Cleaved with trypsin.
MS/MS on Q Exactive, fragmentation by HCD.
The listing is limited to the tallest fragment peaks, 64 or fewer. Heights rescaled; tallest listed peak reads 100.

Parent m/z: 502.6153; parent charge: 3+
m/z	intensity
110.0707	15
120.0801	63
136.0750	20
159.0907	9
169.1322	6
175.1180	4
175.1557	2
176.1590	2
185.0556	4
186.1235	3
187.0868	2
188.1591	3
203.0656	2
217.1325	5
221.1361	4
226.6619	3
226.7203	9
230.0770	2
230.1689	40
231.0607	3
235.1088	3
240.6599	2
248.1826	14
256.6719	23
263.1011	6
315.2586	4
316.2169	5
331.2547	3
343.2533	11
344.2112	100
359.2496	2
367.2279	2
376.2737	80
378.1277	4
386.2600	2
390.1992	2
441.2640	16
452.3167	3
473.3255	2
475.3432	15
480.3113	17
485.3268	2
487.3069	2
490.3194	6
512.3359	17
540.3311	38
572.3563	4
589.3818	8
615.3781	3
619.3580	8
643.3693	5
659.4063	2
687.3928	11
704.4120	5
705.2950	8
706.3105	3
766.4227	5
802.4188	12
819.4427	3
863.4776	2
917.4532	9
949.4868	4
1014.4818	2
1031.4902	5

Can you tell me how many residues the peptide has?
It has 9 residues.

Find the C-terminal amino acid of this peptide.
Lysine, symbol K.

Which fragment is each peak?
120.08 = imm F; 203.07 = internal DD-CO; 230.08 = internal DN; 230.17 = cleaved tag; 231.06 = internal DD; 235.11 = internal FD-CO; 263.10 = internal FD; 316.22 = a1; 344.21 = b1; 359.25 = y1-NH3; 376.27 = y1; 378.13 = internal FDD; 441.26 = b2; 475.34 = y2; 512.34 = a3; 540.33 = b3; 572.36 = y3-NH3; 589.38 = y3; 659.41 = a4; 687.39 = b4; 704.41 = y4; 802.42 = b5; 819.44 = y5; 917.45 = b6; 949.49 = y6-NH3; 1014.48 = b7-NH3; 1031.49 = b7

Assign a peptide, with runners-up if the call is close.
1. [+229.1629]-NPVFDDNVK[+229.1629] | 99%

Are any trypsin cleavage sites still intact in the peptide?
No site was missed.